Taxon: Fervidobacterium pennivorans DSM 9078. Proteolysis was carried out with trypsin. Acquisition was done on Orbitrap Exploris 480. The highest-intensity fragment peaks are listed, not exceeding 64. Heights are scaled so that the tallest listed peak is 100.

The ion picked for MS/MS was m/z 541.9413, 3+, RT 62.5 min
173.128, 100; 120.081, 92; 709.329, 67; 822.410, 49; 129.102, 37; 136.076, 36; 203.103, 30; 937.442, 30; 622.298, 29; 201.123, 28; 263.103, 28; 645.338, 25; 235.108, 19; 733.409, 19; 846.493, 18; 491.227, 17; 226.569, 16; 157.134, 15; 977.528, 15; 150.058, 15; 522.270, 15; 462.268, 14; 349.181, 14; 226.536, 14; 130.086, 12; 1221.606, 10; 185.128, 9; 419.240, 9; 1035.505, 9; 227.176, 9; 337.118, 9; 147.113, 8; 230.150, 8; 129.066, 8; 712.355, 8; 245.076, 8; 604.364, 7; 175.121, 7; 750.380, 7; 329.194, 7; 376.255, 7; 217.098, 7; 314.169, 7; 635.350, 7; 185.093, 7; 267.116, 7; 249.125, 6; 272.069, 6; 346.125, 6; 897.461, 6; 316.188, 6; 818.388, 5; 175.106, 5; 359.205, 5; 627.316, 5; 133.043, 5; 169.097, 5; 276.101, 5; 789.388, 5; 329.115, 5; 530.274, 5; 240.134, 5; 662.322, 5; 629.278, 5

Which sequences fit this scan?
SLTTDEMIEEVTKK (very strong, 99%)

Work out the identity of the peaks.
y1-18 129.102
y1-17 130.086
y1 147.113
a2 173.128
b2 201.123
int(LTT) 316.188
int(TDE) 346.125
y3 376.255
y5 604.364
b6-18 629.278
y12^2 712.355
y6 733.409
y7 846.493
y8 977.528
y10 1221.606